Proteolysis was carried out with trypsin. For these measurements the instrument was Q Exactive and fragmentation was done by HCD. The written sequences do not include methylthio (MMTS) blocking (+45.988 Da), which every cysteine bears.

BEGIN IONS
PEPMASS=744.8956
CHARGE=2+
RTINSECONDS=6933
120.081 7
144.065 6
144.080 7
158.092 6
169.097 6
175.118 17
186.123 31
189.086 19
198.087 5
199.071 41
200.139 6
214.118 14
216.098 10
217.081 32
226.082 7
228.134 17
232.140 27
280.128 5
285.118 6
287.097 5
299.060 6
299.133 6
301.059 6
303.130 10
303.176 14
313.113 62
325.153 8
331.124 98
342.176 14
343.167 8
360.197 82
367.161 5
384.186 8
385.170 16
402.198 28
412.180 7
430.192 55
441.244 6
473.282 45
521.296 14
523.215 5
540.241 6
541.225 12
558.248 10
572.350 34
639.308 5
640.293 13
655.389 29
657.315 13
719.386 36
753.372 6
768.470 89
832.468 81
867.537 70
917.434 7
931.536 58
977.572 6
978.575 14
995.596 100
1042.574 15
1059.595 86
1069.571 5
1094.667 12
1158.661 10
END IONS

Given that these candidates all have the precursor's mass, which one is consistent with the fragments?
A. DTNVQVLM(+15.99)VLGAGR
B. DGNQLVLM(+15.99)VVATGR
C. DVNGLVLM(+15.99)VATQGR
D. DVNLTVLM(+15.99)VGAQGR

DTNVQVLM(+15.99)VLGAGR, candidate A. Matched b and y ions: 17 for A, 3 for B, 3 for C and 3 for D.

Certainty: high
Peak annotations: y1-NH3 (158.092), y1 (175.118), internal NV-CO (186.123), a2 (189.086), internal TN-H2O (198.087), b2-H2O (199.071), internal VQ-CO (200.139), internal NV (214.118), internal TN (216.098), b2 (217.081), internal VQ (228.134), y2 (232.140), a3 (303.130), y3 (303.176), b3-H2O (313.113), b3 (331.124), internal NVQ (342.176), y4 (360.197), a4 (402.198), b4-H2O (412.180), b4 (430.192), internal NVQV (441.244), y5 (473.282), b5-H2O (540.241), b5-NH3 (541.225), b5 (558.248), y6 (572.350), b6-H2O (639.308), b6-NH3 (640.293), y7-CH4SO (655.389), b6 (657.315), y7 (719.386), b7-NH3 (753.372), y8-CH4SO (768.470), y8 (832.468), y9-CH4SO (867.537), b8 (917.434), y9 (931.536), y10-CH4SO (995.596), y10-NH3 (1042.574), y10 (1059.595), y11-CH4SO (1094.667), y11 (1158.661)